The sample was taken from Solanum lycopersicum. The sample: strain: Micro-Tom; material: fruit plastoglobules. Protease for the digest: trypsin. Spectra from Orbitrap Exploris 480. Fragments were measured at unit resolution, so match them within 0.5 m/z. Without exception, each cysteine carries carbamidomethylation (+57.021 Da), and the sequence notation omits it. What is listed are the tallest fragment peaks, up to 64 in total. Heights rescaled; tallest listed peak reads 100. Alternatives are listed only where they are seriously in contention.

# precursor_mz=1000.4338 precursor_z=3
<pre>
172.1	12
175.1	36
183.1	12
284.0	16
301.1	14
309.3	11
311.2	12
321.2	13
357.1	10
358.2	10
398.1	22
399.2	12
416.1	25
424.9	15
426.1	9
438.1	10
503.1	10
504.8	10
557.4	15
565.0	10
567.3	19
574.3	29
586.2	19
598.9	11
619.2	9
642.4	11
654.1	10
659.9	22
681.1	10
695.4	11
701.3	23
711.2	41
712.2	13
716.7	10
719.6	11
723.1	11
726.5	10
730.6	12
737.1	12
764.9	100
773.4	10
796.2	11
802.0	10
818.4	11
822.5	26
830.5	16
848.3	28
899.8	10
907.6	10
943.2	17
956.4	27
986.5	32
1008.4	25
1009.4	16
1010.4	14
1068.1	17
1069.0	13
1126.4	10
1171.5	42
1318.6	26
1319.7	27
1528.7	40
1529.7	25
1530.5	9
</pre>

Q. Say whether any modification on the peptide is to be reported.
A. None to report.

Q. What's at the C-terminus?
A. It is arginine (R).

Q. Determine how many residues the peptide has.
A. 26 amino acid residues.

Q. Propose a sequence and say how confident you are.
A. NGEDMGNFYSAGLDPIFYCHHANVDR (confidence 0.99)

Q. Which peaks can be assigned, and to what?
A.
ion	m/z
b2	172.1
y1	175.1
b3-NH3	284.0
b3	301.1
b4-H2O	398.1
b4	416.1
y7++	424.9
y4	503.1
y8++	504.8
y5	574.3
y10++	659.9
b7-NH3	701.3
y6	711.2
y6 13C	712.2
y12++	764.9
y13++	822.5
y7 or b8-NH3	848.3
y15++	907.6
y16++	943.2
y17++	986.5
y8	1008.4
y8 13C	1009.4
y18++	1068.1
y9	1171.5
y10	1318.6
y12	1528.7
y12 13C	1529.7

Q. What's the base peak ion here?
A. The peak at m/z 764.9 is assigned to y12++, which represents the last 12 residues (PIFYCHHANVDR), charge 2+.

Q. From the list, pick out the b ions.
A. b2, b3 and b4.